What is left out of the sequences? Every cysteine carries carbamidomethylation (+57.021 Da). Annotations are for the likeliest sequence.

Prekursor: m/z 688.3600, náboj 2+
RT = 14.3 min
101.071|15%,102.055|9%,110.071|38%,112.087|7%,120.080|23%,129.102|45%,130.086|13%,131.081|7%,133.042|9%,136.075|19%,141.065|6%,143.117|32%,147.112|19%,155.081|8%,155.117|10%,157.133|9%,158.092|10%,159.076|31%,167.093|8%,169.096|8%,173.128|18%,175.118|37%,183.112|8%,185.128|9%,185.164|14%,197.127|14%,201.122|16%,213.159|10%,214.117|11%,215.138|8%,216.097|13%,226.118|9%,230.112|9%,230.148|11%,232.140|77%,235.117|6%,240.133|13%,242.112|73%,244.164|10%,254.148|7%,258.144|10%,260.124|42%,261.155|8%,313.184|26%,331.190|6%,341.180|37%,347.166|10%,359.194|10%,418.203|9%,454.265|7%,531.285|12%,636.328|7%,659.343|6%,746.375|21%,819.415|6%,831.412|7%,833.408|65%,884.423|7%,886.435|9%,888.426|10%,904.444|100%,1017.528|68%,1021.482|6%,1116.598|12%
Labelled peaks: {"175.118": "y1", "232.140": "y2", "347.166": "y3", "418.203": "y4", "531.285": "y5", "659.343": "y6", "746.375": "y7", "833.408": "y8", "904.444": "y9", "1017.528": "y10", "1116.598": "y11", "159.076": "b2", "260.124": "b3", "359.194": "b4", "158.092": "y1-NH3", "886.435": "y9-H2O", "141.065": "b2-H2O", "242.112": "b3-H2O", "341.180": "b4-H2O", "454.265": "b5-H2O", "131.081": "a2", "157.133": "LA-CO internal", "173.128": "TV-CO internal", "183.112": "TV-H2O internal", "185.128": "LA internal", "185.164": "VL-CO internal", "201.122": "TV internal", "213.159": "VL internal", "216.097": "SQ internal", "240.133": "GTV-H2O internal", "258.144": "GTV internal", "313.184": "QLA internal", "101.071": "Imm-Q", "112.087": "Imm-R-NH3"}
Ranked matches:
1) TGTVLASSQLADGR (high)
Mods: none | Precursor error: -3.5 ppm | Explained intensity: 68% | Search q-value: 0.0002 | Residues the ladder does not order: T1-G2

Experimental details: Protein digestion was performed with trypsin. Mass spectrometer Q Exactive HF, fragmentation HCD.